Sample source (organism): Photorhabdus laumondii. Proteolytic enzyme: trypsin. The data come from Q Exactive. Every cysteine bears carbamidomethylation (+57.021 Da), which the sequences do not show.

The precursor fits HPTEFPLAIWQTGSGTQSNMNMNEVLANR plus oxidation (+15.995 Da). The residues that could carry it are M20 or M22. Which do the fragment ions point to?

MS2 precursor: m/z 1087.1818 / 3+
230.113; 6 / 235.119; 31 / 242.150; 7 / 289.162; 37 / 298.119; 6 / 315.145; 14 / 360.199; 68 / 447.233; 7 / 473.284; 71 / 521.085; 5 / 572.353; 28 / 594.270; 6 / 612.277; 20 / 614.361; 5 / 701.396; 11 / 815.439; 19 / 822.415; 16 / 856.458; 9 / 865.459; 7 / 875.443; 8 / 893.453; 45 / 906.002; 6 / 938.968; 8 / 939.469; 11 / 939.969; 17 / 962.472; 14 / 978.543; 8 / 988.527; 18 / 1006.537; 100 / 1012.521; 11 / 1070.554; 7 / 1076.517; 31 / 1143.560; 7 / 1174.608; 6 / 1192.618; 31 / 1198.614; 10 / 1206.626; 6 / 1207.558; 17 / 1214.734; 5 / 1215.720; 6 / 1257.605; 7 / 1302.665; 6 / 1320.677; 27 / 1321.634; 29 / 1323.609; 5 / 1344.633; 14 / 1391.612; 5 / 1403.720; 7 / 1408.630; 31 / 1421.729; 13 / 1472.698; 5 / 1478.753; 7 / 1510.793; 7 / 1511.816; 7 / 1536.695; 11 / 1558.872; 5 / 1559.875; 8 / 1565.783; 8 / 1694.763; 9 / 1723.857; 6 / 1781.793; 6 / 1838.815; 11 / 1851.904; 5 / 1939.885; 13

Compatible with y8 at 962.472 and y9 at 1076.517: M22. Not compatible: M20. The modification resides on M22; written in full, HPTEFPLAIWQTGSGTQSNMNM[Oxidation]NEVLANR.

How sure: 0.99
Labelled peaks: 230.113: int(QT) | 235.119: b2 | 289.162: y2 | 315.145: int(WQ) | 360.199: y3 | 447.233: b8²⁺ | 473.284: y4 | 572.353: y5 | 594.270: b5-H2O | 612.277: b5 | 701.396: y6 | 815.439: y7 | 822.415: b7 | 865.459: a8 | 875.443: b8-H2O | 893.453: b8 | 962.472: y8 | 978.543: a9 | 988.527: b9-H2O | 1006.537: b9 | 1012.521: y9-CH4SO | 1076.517: y9 | 1143.560: y10-CH4SO | 1174.608: b10-H2O | 1192.618: b10 | 1207.558: y10 | 1257.605: y11-CH4SO | 1302.665: b11-H2O | 1320.677: b11 | 1344.633: y12-CH4SO | 1391.612: y12-NH3 | 1403.720: b12-H2O | 1408.630: y12 | 1421.729: b12 | 1472.698: y13-CH4SO | 1478.753: b13 | 1536.695: y13 | 1565.783: b14 | 1694.763: y15 | 1723.857: b16 | 1781.793: y16 | 1838.815: y17 | 1851.904: b17